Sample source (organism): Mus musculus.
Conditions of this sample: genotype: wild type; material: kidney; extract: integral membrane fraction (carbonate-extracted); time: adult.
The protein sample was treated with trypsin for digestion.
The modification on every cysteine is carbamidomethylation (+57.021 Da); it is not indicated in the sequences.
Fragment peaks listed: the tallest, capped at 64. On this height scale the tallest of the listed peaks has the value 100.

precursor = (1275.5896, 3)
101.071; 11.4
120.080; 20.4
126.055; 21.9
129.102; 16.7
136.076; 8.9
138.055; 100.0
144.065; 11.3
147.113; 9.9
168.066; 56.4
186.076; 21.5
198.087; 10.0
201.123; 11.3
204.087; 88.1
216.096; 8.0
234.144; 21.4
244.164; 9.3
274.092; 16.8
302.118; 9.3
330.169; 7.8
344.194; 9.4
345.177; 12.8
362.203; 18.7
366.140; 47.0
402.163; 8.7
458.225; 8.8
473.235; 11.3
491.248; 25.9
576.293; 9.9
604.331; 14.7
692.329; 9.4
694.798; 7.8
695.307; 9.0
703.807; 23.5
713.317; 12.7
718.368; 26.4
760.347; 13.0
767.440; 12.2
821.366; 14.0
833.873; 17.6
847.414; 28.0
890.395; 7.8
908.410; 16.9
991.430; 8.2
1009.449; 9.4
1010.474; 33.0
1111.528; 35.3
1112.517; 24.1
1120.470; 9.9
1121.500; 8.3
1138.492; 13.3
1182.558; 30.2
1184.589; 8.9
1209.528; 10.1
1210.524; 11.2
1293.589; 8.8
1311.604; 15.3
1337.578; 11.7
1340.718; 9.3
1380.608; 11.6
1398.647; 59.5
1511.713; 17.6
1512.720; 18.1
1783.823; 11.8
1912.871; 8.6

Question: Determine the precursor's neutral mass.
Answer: The expression (m/z − 1.00728) × 3 evaluates to 3823.747 Da.

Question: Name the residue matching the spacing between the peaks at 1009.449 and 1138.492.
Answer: The step is 129.043; glutamate (E) has residue mass 129.043 and matches it.

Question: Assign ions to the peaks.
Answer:
y(12)+	1398.647
y(9)+	1111.528
y(8)+	1010.474
y(10)+	1182.558
y(7)+	847.414
y(6)+	718.368
y(4)+	491.248
b(13)-H2O++	703.807
y(2)+	234.144
imm F	120.080
y(3)+	362.203
y(13)+ M+1	1512.720
y(13)+	1511.713
b(15)++	833.873
b(8)+	908.410
y(1)-H2O+	129.102
y(11)+	1311.604
y(5)+	604.331
b(7)+	821.366
b(10)+	1138.492
b(14)-H2O++	760.347
y(3)-NH3+	345.177
y(16)+	1783.823
b(12)+	1337.578
y(12)-H2O+	1380.608
imm Q	101.071
y(4)-H2O+	473.235
SL internal	201.123
b(11)+ M+1	1210.524
b(11)+	1209.528
QS-H2O internal	198.087
b(10)-H2O+	1120.470
y(1)+	147.113
y(3)-H2O+	344.194
b(6)+	692.329
b(9)+	1009.449
imm Y	136.076
y(11)-H2O+	1293.589
QSLE internal	458.225
EGSQ internal	402.163
b(17)+	1912.871
b(9)-H2O+	991.430
QS internal	216.096
b(8)-H2O+	890.395

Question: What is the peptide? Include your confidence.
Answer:
  EASFEKESTEAQSLEFVEGSQISEATYENLEQSK	0.99

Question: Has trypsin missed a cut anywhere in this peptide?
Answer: n = 1; after K6.